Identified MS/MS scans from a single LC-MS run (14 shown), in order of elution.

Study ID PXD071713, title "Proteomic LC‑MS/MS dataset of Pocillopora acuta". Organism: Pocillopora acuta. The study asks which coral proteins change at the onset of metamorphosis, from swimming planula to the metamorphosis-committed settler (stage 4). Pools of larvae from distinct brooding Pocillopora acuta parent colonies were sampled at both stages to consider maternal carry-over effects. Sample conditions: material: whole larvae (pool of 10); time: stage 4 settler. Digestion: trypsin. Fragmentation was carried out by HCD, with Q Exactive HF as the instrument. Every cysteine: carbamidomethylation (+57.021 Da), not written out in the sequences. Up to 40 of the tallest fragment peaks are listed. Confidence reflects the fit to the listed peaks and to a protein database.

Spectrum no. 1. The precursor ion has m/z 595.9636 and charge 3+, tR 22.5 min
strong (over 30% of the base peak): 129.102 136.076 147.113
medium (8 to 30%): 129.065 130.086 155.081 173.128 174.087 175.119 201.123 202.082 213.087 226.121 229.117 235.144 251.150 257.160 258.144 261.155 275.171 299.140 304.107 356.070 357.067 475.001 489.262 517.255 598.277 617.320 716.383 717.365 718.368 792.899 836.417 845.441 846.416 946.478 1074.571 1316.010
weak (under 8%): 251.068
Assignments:
y1-H2O+ 129.102
y1-NH3+ 130.086
y1+ 147.113
a2+ 174.087
b2+ 202.082
y2-H2O+ 257.160
y2-NH3+ 258.144
y2+ 275.171
y5+ 617.320
y6+ 716.383
y12-H2O++ 718.368
y13++ 792.899
y14++ 836.417
y7+ 845.441
y8+ 946.478
y9+ 1074.571
Ranking: {"NSMEHLKTEVDNLQK": "99%"}

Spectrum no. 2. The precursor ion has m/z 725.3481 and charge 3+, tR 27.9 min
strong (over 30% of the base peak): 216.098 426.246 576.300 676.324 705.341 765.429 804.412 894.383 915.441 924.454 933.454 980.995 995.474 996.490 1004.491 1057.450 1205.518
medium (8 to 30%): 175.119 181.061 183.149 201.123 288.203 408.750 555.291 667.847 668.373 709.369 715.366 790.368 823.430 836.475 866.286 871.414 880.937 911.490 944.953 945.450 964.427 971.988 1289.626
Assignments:
y1+ 175.119
y6+ 715.366
b7+ 790.368
y15++ 871.414
y8+ 911.490
y16++ 944.953
y16++ isotope 945.450
y17++ 995.474
Ranking: {"SPTFDEIDRSDPVAFHNAR": "90%"}

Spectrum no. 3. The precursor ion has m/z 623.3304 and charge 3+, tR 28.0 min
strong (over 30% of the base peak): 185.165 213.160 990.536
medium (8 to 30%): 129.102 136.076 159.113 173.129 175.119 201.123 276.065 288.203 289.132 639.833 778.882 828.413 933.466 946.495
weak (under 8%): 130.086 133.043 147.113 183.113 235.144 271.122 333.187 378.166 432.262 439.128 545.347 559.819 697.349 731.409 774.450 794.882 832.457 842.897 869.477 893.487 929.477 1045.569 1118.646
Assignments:
imm. C(cam) 133.043
imm. Y 136.076
y1+ 175.119
a2+ 185.165
b2+ 213.160
DC internal 276.065
CK internal 289.132
y3+ 333.187
VYD internal 378.166
y4+ 432.262
YDC internal 439.128
y5+ 545.347
y10++ 559.819
y11++ 639.833
y12++ 697.349
y13++ 778.882
y14++ 828.413
y8+ 893.487
y9+ 990.536
y10+ 1118.646
Ranking: {"IVVYDCKPGYQLVGTR": "99%"}

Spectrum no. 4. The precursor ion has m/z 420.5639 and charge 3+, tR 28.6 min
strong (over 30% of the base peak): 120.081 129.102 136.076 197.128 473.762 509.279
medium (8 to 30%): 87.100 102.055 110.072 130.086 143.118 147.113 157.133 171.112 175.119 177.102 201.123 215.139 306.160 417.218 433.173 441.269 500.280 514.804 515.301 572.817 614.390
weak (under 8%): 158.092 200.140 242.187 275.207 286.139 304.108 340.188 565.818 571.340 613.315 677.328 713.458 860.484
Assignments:
a1+ 102.055
y1-NH3+ 158.092
y1+ 175.119
a2+ 215.139
y2+ 306.160
y6++ 417.218
y7++ 473.762
y8++ 509.279
y9++ 565.818
y5+ 677.328
Ranking: {"ELALREELMR": "99%"}

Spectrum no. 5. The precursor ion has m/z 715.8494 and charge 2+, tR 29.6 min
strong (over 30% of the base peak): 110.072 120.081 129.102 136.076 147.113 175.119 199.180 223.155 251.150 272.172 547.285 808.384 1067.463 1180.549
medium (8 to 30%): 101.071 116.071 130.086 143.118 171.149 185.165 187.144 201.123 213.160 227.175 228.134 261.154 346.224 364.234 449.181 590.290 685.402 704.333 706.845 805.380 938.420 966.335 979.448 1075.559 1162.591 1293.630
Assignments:
imm. H 110.072
imm. F 120.081
y1+ 175.119
LI-CO internal 199.180
a2+ 223.155
LI internal 227.175
b2+ 251.150
b3-H2O+ 346.224
b3+ 364.234
y5+ 547.285
prec-H2O++ 706.845
y8+ 938.420
y9+ 1067.463
y10+ 1180.549
y11+ 1293.630
Ranking: {"HLIEEFDIGSDR": "99%"}

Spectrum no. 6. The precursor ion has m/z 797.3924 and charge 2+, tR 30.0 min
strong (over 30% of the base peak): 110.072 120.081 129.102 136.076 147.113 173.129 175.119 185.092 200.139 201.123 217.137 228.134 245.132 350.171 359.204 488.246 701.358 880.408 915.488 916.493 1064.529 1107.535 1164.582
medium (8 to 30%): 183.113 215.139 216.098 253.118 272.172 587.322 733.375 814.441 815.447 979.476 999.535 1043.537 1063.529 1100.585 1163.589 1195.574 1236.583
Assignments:
y1-H2O+ 129.102
y1+ 147.113
a2+ 217.137
GAV internal 228.134
b2+ 245.132
y7+ 733.375
y8+ 880.408
y9+ 979.476
y11-CH4SO+ 1043.537
y11+ 1107.535
y12+ 1236.583
Ranking: {"MIIEGAVM[Oxidation]TGDEAIK": "90%"}

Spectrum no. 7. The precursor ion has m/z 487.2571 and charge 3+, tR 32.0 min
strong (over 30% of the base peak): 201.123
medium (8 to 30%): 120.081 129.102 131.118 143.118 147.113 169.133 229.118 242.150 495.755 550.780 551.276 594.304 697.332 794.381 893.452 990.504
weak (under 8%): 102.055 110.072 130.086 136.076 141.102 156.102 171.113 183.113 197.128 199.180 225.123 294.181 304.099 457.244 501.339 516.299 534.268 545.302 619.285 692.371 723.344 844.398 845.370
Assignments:
imm. E 102.055
imm. H 110.072
imm. F 120.081
y1-H2O+ 129.102
y1-NH3+ 130.086
imm. Y 136.076
VA-CO internal 143.118
y1+ 147.113
PV-CO internal 169.133
VA internal 171.113
PV internal 197.128
a2+ 201.123
b2+ 229.118
IQ internal 242.150
y2+ 294.181
y3+ 457.244
y8++ 495.755
PVAEH internal 534.268
y9-H2O++ 550.780
y9-NH3++ 551.276
y4+ 594.304
PVAEHY internal 697.332
y5+ 723.344
y6+ 794.381
y7+ 893.452
y8+ 990.504
Ranking: {"DIIQPVAEHYFK": "99%"}

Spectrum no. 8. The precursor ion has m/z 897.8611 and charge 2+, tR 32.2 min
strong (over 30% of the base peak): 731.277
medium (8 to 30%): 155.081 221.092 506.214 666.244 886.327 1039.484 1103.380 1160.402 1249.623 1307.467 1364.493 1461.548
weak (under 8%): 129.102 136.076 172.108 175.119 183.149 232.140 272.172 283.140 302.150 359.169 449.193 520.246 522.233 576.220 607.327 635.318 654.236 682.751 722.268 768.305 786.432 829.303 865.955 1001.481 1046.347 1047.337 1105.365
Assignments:
imm. Y 136.076
PG internal 155.081
y1+ 175.119
b2+ 221.092
y2+ 232.140
PGF internal 302.150
PGFG internal 359.169
y4+ 449.193
y5+ 506.214
PGFGGC internal 576.220
a6+ 607.327
b6+ 635.318
y12++ 654.236
y6+ 666.244
y13++ 682.751
y14++ 731.277
y7+ 829.303
y8+ 886.327
y10+ 1103.380
y11+ 1160.402
y12+ 1307.467
y13+ 1364.493
y14+ 1461.548
Ranking: {"YGIPGFGGCGYCGGCGR": "99%"}

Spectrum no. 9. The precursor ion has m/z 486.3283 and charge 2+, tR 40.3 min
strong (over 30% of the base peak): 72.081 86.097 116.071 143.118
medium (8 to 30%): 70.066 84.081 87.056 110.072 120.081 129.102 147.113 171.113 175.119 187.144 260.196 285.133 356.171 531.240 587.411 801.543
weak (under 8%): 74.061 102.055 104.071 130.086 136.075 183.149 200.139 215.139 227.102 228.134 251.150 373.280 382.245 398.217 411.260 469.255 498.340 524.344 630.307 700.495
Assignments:
imm. V 72.081
imm. T 74.061
imm. K-NH3 84.081
imm. L/I 86.097
y1-H2O+ 129.102
y1-NH3+ 130.086
a2+ 143.118
y1+ 147.113
b2+ 171.113
TL-CO internal 187.144
TL internal 215.139
y2+ 260.196
y3+ 373.280
y5+ 587.411
y6+ 700.495
y7+ 801.543
Ranking: {"AVTLTILLK": "99%"}

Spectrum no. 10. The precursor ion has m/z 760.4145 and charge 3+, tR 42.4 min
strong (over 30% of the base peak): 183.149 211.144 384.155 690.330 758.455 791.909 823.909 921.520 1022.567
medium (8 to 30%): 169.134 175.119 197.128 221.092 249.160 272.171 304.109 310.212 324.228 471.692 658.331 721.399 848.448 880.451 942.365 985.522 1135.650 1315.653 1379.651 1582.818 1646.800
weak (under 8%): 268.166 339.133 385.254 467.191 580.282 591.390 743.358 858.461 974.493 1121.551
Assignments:
y1+ 175.119
a2+ 183.149
b2+ 211.144
LPG internal 268.166
b3+ 310.212
PIL internal 324.228
PILPGL internal 591.390
y11-CH4SO++ 658.331
y11++ 690.330
y6+ 721.399
y14-CH4SO++ 791.909
y14++ 823.909
y15-CH4SO++ 848.448
y7+ 858.461
y15++ 880.451
y17++ 985.522
y11-CH4SO+ 1315.653
y11+ 1379.651
y14-CH4SO+ 1582.818
y14+ 1646.800
Ranking: {"IPVPILPGLPM[Oxidation]YNHGNYIVR": "90%"}
Probable co-eluting peptide: YGYLTYPYLIPR, charge 2, m/z 759.90; its peaks: b2+ 221.092, y2+ 272.171, b3+ 384.155, y3+ 385.254, y6+ 758.455, y7+ 921.520, y8+ 1022.567, y9+ 1135.650

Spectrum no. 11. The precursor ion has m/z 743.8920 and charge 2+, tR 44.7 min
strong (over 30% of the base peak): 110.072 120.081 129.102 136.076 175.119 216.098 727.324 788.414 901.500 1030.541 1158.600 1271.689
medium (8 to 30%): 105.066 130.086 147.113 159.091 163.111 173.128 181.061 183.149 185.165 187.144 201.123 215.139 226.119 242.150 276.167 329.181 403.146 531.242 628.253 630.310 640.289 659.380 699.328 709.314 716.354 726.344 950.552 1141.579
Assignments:
y1+ 175.119
b2+ 216.098
b3+ 329.181
y6+ 788.414
y7+ 901.500
y8+ 1030.541
y9-NH3+ 1141.579
y9+ 1158.600
y10+ 1271.689
Ranking: {"SQIQELEELLER": "99%"}

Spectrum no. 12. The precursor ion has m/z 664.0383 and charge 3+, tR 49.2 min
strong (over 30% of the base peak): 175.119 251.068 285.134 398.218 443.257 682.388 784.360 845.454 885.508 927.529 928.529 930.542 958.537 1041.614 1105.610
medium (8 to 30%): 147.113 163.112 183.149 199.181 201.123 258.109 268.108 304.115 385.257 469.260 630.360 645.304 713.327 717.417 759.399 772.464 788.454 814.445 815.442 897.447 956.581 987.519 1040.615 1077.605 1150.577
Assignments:
y1+ 147.113
b3-H2O++ 175.119
y9++ 443.257
b6+ 682.388
y7+ 717.417
y8+ 788.454
b7+ 845.454
y9+ 885.508
a8+ 930.542
b8+ 958.537
b9+ 1105.610
Ranking: {"LRPISDYLFPAAESLLGK": "90%"}

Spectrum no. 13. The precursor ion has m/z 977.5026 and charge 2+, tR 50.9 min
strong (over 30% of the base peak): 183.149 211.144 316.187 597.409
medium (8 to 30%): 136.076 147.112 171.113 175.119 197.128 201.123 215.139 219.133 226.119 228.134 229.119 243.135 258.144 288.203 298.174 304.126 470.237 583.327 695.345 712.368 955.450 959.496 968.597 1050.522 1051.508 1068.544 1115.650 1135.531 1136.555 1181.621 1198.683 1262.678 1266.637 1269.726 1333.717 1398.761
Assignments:
y1+ 175.119
b3+ 258.144
y2+ 288.203
y5+ 597.409
y9+ 1115.650
y10-CH4SO+ 1198.683
y10+ 1262.678
y11-CH4SO+ 1269.726
y11+ 1333.717
y12-CH4SO+ 1398.761
Ranking: {"SGLSFEAM[Oxidation]FEEIPLVIR": "99%"}

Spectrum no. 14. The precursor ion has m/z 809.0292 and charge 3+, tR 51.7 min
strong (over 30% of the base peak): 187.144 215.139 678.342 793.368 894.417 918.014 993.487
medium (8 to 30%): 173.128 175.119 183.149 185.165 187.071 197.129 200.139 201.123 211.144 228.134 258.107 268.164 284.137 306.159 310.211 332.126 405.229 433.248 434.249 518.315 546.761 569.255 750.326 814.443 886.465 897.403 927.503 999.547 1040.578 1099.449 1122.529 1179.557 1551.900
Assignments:
SL-CO internal 173.128
y1+ 175.119
GE internal 187.071
SL internal 201.123
QE internal 258.107
y2+ 306.159
y3+ 405.229
y4+ 518.315
b5-H2O+ 569.255
y5+ 678.342
b6+ 750.326
y6+ 793.368
y7+ 894.417
b7+ 897.403
y8+ 993.487
b9+ 1099.449
y9+ 1122.529
y10+ 1179.557
Ranking: {"ESLQEYFSDFGEVTDCIVMR": "99%"}